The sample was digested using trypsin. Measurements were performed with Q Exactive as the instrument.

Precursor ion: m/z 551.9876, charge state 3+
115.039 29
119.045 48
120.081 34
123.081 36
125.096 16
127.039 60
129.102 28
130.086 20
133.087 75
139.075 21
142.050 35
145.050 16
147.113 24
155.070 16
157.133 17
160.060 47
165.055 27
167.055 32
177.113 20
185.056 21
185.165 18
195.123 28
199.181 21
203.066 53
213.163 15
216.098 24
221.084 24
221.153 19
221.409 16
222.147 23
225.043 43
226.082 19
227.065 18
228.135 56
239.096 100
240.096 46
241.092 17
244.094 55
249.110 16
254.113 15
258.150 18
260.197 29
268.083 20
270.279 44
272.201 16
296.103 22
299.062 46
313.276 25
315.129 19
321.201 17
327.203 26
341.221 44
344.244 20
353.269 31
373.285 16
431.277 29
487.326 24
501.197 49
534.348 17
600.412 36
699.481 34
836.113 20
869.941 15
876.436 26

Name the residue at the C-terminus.
Lysine, written K.

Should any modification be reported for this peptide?
None.

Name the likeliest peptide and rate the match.
* NEAADIVELVLNLLK	very strong, 99%

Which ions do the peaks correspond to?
{"y1-H2O": 129.102, "y1-NH3": 130.086, "y1": 147.113, "a2": 216.098, "b2-H2O": 226.082, "b2-NH3": 227.065, "b2": 244.094, "y2": 260.197, "b3": 315.129, "y3": 373.285, "y4": 487.326, "b5": 501.197, "y5": 600.412, "y6": 699.481}

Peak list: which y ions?
y1, y2, y3, y4, y5 and y6.

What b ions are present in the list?
b2, b3 and b5.

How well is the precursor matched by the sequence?
Using the theoretical m/z of 551.9856, one obtains an error of +3.7 ppm.